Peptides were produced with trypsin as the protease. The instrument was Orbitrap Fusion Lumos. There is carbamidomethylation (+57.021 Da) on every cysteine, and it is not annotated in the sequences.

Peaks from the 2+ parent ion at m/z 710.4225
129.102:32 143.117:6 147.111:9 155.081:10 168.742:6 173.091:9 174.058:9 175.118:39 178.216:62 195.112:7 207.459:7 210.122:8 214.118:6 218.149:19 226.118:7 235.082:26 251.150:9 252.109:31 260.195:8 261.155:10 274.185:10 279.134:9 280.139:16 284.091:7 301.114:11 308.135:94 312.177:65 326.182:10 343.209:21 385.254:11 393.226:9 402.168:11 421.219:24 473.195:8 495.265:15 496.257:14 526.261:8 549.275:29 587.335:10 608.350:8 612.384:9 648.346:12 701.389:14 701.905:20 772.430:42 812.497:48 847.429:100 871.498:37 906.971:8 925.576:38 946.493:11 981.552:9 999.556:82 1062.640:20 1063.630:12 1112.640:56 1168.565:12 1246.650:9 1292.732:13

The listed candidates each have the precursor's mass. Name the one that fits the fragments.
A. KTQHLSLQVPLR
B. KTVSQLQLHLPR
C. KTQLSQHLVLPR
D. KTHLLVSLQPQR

The answer is KTQHLSLQVPLR, option A. A count of matched b and y ions gives 8 for A, 3 for B, 3 for C and 1 for D.

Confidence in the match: high
What each peak is: {"175.118": "y1+", "385.254": "y3+", "495.265": "b4+", "587.335": "y10-NH3++", "608.350": "b5+", "612.384": "y5+", "701.905": "precursor-NH3++", "812.497": "y7+", "925.576": "y8+", "1062.640": "y9+"}